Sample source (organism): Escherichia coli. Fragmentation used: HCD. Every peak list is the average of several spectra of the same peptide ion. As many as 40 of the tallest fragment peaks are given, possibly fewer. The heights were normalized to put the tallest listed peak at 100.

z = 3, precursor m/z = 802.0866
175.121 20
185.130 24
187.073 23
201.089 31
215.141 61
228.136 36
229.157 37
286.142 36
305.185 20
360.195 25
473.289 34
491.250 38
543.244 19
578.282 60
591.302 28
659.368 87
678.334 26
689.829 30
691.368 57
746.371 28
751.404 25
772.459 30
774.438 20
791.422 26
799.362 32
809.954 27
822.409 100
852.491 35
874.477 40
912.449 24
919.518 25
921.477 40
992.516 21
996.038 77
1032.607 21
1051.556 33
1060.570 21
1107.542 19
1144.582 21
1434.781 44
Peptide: ADVQGSVEAISDSLLKLSTDEVK
Probability: 99%
Modifications: none | Calculated mass: 2403.2381 Da | Order taken from the database: A1-D2, G5-V7, S11-L14, T19-K23
Assignments:
187.073: b2
229.157: y2-NH3
286.142: b3
591.302: y5
678.334: y6
774.438: y14 2+
791.422: y7
809.954: y15 2+
874.477: y16 2+
919.518: y8
996.038: y19 2+
1032.607: y9
1051.556: y20-NH3 2+
1434.781: y13